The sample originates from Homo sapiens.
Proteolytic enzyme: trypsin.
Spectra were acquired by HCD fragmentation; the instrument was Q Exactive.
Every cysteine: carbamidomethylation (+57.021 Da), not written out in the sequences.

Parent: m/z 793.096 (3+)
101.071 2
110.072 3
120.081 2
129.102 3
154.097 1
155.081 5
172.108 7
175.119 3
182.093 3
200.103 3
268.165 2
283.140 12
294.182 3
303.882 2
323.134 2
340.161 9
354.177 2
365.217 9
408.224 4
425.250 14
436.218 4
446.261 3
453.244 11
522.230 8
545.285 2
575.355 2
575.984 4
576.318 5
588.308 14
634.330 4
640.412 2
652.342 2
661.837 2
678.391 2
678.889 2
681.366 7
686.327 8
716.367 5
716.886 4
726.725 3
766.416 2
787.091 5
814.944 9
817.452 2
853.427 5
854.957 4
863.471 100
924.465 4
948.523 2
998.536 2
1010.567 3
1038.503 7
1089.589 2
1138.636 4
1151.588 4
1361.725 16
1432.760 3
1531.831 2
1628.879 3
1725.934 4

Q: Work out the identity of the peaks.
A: 101.071 -> a1+, 110.072 -> H immonium, 155.081 -> PG internal, 172.108 -> a2+, 175.119 -> y1+, 182.093 -> b2-H2O+, 200.103 -> b2+, 268.165 -> GLP internal, 283.140 -> PGQ internal, 294.182 -> PPV internal, 340.161 -> PGQG internal, 354.177 -> b4+, 365.217 -> GLPP internal, 453.244 -> PGQGL internal, 522.230 -> b6-NH3+, 575.355 -> PPVAPI internal, 588.308 -> y5+, 634.330 -> b7-H2O+, 652.342 -> b7+, 681.366 -> y12++, 716.367 -> y6+, 716.886 -> y13++, 726.725 -> y21+++, 766.416 -> y14++, 787.091 -> prec-H2O+++, 814.944 -> y15++, 853.427 -> y7+, 854.957 -> y16-NH3++, 863.471 -> y16++, 924.465 -> y8+, 948.523 -> y18++, 998.536 -> b11-H2O+, 1038.503 -> y9+, 1089.589 -> y21++, 1151.588 -> y10+, 1361.725 -> y12+, 1432.760 -> y13+, 1531.831 -> y14+, 1628.879 -> y15+, 1725.934 -> y16+

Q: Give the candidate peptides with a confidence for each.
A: QAPGQGLPPVAPILNAHQPSTQR (confident)